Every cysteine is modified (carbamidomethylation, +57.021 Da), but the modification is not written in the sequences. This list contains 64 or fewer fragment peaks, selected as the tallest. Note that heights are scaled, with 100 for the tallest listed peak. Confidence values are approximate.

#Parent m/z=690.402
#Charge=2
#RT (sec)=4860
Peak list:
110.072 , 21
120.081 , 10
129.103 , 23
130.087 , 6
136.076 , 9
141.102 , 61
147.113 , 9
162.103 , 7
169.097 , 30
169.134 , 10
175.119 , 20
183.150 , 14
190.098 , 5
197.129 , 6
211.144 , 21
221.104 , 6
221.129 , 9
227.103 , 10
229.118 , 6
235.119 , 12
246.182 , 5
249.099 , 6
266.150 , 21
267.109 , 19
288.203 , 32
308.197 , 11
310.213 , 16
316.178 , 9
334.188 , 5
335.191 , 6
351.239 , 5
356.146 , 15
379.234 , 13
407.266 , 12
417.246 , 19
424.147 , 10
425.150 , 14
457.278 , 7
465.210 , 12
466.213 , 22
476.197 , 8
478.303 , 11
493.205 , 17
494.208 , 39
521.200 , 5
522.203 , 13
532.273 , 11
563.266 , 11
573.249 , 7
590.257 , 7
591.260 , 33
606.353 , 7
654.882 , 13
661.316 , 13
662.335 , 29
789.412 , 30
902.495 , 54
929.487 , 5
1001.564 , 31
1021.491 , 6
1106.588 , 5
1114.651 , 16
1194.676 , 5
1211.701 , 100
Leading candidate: APPLVIKEDEIR
Chance of being right: 99%
Modified residues: none | Elemental formula: C62H106N16O19 | Calculated monoisotopic mass: 1378.7820 Da | Species: Mus musculus | Termini: one end was not made by the enzyme
Matched peaks: 175.12: y1, 288.20: y2, 417.25: y3, 532.27: y4, 661.32: y5, 789.41: y6, 902.50: y7, 1001.56: y8, 1114.65: y9, 1211.70: y10, 606.35: y10^2, 654.88: y11^2, 169.10: b2, 266.15: b3, 379.23: b4, 478.30: b5, 1194.68: y10-NH3, 351.24: b7-H2O^2, 141.10: a2, 183.15: PL-CO internal, 211.14: PL internal, 308.20: PPL internal, 310.21: PLV internal, 407.27: PPLV internal

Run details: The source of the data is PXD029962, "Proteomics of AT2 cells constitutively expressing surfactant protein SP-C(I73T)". Biological source: Mus musculus. Conditions of this sample: strain: C57BL/6J; material: isolated lung alveolar type 2 cells; genotype: Sftpc I73T knock-in (I73T/CreERT). The digesting enzyme was trypsin. For these measurements the instrument was Q Exactive HF and fragmentation was done by HCD.